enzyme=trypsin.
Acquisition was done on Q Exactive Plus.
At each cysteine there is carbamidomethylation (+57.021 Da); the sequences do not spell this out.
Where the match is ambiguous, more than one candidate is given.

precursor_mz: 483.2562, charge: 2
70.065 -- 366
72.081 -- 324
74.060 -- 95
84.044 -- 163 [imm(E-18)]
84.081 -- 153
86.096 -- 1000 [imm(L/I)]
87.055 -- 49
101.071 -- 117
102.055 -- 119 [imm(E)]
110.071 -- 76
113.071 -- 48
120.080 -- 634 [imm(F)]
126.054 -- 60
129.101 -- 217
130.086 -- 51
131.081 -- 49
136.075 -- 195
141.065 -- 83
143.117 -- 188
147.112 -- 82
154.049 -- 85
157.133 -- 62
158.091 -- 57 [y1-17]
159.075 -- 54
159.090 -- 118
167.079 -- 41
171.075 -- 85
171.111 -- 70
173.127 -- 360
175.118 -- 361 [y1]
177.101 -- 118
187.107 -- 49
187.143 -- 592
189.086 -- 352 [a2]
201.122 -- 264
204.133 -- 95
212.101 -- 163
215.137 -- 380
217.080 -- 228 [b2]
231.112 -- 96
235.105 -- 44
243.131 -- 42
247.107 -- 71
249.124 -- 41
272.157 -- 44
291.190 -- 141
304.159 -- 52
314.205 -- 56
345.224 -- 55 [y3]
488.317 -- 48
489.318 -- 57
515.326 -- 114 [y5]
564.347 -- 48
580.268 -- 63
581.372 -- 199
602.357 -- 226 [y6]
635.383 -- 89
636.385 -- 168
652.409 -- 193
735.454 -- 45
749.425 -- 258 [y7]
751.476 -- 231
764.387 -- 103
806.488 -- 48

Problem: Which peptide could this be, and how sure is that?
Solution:
- SEFSGLGLR [99%]

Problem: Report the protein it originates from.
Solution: Uncharacterized protein (PHATRDRAFT_43490, B7FSE2), residues 609 to 617.